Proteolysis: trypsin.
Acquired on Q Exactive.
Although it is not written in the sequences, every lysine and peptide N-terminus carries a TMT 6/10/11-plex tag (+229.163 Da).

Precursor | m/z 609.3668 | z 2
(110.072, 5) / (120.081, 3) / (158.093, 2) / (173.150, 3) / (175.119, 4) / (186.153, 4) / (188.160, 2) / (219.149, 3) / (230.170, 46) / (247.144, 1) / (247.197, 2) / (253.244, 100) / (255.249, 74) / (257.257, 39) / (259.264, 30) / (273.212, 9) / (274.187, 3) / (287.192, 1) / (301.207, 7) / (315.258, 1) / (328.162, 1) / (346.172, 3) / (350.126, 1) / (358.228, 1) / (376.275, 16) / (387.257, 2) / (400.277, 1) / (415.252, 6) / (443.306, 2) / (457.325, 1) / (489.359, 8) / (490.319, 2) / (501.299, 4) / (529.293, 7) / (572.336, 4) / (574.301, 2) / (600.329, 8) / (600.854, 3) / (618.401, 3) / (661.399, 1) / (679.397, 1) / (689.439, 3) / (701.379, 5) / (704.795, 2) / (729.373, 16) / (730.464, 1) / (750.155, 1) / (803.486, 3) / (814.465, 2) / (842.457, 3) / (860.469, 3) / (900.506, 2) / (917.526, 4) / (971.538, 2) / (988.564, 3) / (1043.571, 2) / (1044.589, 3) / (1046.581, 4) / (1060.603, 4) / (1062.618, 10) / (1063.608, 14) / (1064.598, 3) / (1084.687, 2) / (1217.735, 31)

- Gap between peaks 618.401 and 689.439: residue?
  The spacing comes out at 71.038. That corresponds to alanine (A), residue mass 71.037.

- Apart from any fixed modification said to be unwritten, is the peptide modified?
  The answer is no.

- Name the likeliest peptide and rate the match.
  ANNAELK
Confidence: 99%

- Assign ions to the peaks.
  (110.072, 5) none / (120.081, 3) none / (158.093, 2) none / (173.150, 3) none / (175.119, 4) none / (186.153, 4) none / (188.160, 2) none / (219.149, 3) none / (230.170, 46) whole tag / (247.144, 1) none / (247.197, 2) none / (253.244, 100) none / (255.249, 74) none / (257.257, 39) none / (259.264, 30) none / (273.212, 9) a1 / (274.187, 3) none / (287.192, 1) none / (301.207, 7) b1 / (315.258, 1) none / (328.162, 1) none / (346.172, 3) none / (350.126, 1) none / (358.228, 1) none / (376.275, 16) y1 / (387.257, 2) a2 / (400.277, 1) none / (415.252, 6) b2 / (443.306, 2) none / (457.325, 1) none / (489.359, 8) y2 / (490.319, 2) none / (501.299, 4) a3 / (529.293, 7) b3 / (572.336, 4) a4 / (574.301, 2) none / (600.329, 8) b4 / (600.854, 3) precursor-NH3++ / (618.401, 3) y3 / (661.399, 1) none / (679.397, 1) none / (689.439, 3) y4 / (701.379, 5) a5 / (704.795, 2) none / (729.373, 16) b5 / (730.464, 1) none / (750.155, 1) none / (803.486, 3) y5 / (814.465, 2) a6 / (842.457, 3) b6 / (860.469, 3) none / (900.506, 2) y6-NH3 / (917.526, 4) y6 / (971.538, 2) none / (988.564, 3) none / (1043.571, 2) none / (1044.589, 3) none / (1046.581, 4) none / (1060.603, 4) none / (1062.618, 10) none / (1063.608, 14) none / (1064.598, 3) none / (1084.687, 2) none / (1217.735, 31) none

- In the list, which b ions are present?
  b1, b2, b3, b4, b5 and b6.

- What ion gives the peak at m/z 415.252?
  Ion b2 is the peak at m/z 415.252: the first 2 residues (AN), charge 1+.

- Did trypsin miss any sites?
  No missed sites.

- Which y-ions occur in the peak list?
  y1, y2, y3, y4, y5 and y6.